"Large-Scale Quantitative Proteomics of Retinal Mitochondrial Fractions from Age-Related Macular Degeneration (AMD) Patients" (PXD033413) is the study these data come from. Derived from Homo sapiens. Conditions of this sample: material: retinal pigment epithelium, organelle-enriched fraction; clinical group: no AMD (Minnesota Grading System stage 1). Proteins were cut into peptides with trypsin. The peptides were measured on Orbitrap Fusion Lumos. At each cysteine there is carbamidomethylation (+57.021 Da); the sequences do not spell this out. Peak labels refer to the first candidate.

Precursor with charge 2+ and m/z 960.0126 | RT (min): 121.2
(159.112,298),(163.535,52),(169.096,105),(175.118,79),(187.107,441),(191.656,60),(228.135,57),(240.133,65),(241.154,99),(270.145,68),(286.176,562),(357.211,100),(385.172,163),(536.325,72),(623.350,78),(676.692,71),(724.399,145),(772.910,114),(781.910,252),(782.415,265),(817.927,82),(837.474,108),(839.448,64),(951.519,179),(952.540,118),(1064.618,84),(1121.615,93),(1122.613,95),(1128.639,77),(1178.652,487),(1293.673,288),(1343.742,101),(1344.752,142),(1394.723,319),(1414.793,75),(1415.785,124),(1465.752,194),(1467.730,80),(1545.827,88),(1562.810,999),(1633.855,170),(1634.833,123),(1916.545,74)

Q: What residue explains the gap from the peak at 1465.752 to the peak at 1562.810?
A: The interval measures 97.058 and matches proline (P), residue mass 97.053.

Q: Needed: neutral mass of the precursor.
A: 1918.011 Da, found by subtracting 1.00728 from the m/z and multiplying the difference by 2.

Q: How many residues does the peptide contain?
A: It contains 19 residues.

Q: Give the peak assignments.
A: y1 +R (175.118), y4 +TFL (536.325), y5 +S (623.350), y6 +T (724.399), y7 +L (837.474), y8 +N (951.519), y9 +L (1064.618), y10 +G (1121.615), y11 +G (1178.652), y12 +D (1293.673), y13 +T (1394.723), y14 +A (1465.752), y15 +P (1562.810), y15++ (781.910), y16 +A (1633.855), b2 +SV (187.107), b3 +V (286.176), b4 +A (357.211), y15-H2O++ (772.910), b2-H2O (169.096), b16-NH3 (1467.730), a2 (159.112), internal-LN (228.135), internal-APA (240.133), internal-PAT (270.145), internal-PATD (385.172), y15++ iso1 (782.415), y10 iso1 (1122.613)

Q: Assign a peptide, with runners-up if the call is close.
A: SVVAPATDGGLNLTSTFLR
Match probability: 99%
Alternative assignments: none in contention

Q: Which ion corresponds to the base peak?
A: Ion y15 is the peak at m/z 1562.810: the last 15 residues (PATDGGLNLTSTFLR), charge 1+.